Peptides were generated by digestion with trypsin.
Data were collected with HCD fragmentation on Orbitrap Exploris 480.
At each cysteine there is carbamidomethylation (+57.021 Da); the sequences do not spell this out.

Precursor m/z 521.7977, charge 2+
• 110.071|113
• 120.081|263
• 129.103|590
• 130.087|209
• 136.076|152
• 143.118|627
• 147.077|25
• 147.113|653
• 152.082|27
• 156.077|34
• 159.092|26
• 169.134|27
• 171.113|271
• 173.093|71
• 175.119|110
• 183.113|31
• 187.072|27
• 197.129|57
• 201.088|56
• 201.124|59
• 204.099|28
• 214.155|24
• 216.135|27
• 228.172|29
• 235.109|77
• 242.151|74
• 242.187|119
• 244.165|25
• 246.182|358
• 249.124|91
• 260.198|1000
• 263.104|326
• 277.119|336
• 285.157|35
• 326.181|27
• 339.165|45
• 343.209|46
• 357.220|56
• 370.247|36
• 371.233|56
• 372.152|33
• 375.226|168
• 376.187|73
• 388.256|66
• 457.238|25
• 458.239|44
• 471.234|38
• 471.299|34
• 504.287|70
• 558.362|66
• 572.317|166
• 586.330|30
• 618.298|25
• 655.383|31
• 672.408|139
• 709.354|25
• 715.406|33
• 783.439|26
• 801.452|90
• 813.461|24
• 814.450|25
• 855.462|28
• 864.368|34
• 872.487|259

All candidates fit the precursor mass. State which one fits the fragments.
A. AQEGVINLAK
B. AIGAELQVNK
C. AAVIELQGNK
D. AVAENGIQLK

D.

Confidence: 0.99
Peaks accounted for: {"147.113": "y(1)", "260.198": "y(2)", "388.256": "y(3)", "558.362": "y(5)", "672.408": "y(6)", "801.452": "y(7)", "872.487": "y(8)", "171.113": "b(2)", "242.151": "b(3)", "129.103": "y(1)-H2O", "130.087": "y(1)-NH3", "242.187": "y(2)-H2O", "370.247": "y(3)-H2O", "371.233": "y(3)-NH3", "655.383": "y(6)-NH3", "783.439": "y(7)-H2O", "855.462": "y(8)-NH3", "143.118": "a(2)", "214.155": "a(3)", "173.093": "int. AE-CO", "201.088": "int. AE", "285.157": "int. NGI", "372.152": "int. AENG"}